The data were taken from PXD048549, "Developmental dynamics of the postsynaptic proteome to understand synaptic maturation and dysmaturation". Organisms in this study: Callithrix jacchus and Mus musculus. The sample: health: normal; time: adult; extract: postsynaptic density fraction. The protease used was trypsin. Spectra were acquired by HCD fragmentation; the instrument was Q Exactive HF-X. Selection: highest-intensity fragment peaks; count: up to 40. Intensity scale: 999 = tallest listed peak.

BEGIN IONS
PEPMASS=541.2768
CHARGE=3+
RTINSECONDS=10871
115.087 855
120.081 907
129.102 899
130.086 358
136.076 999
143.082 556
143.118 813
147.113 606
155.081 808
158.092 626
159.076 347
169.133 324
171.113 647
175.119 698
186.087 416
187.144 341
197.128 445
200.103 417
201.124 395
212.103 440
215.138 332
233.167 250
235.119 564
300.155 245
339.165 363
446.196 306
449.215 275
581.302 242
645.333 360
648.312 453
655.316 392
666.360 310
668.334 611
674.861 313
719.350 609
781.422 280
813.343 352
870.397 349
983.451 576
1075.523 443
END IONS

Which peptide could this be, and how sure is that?
AAGLPHNEIAAQIC[Carboxymethyl]R
Probability: 99%

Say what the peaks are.
115.09 = a(2), 143.08 = b(2), 158.09 = y(1)-NH3, 175.12 = y(1), 200.10 = b(3), 449.22 = y(3), 648.31 = y(5), 655.32 = y(11)²⁺, 719.35 = y(6), 1075.52 = y(9)

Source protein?
V-type proton ATPase subunit B, kidney isoform (Atp6v1b1, Q91YH6, Mus musculus), residues 188 to 202; number of other genes with the same peptide: 3.